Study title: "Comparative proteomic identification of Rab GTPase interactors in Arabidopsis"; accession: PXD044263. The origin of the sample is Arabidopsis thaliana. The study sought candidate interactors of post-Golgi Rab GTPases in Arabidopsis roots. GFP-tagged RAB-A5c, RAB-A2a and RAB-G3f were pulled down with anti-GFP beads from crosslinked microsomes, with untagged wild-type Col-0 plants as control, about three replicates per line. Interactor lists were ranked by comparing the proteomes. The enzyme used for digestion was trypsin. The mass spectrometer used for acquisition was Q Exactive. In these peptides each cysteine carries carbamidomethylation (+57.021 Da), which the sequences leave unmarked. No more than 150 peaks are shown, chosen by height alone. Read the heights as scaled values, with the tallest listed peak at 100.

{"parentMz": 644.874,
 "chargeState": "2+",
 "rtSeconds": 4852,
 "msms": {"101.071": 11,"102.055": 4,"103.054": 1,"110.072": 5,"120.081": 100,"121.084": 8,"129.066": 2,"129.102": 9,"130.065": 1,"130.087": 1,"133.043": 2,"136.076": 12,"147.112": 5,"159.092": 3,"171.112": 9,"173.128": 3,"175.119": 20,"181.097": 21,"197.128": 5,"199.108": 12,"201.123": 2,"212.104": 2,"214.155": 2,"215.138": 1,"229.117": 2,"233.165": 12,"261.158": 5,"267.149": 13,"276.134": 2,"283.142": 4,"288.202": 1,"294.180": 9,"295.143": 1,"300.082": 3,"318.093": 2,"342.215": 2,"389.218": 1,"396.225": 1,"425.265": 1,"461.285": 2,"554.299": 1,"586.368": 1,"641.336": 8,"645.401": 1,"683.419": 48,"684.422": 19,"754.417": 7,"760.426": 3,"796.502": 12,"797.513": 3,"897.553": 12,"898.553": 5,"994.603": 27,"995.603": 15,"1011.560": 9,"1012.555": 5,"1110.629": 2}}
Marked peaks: 175.12 [y1], 288.20 [y2], 586.37 [y5], 683.42 [y6], 342.22 [y6 2+], 796.50 [y7], 897.55 [y8], 994.60 [y9], 295.14 [b2], 267.15 [a2], 171.11 [int PT-CO], 181.10 [int PT-H2O], 197.13 [int TL-H2O], 199.11 [int PT], 212.10 [int PN], 215.14 [int TL], 283.14 [int PNA], 396.23 [int LPNA], 120.08 [imm(F)], 121.08 [imm(F) M+1], 684.42 [y6 M+1], 898.55 [y8 M+1], 995.60 [y9 M+1]
ID: FFPTLPNALLR
Confidence: 0.99
Formula: C63H97N15O14 | Theoretical neutral mass: 1287.7339 Da | Matched intensity: 71% | Bonds covered: 7 of 10 | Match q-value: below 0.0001 | Measured neutral mass: 1287.733 Da | Order not shown by the fragments: N7-L9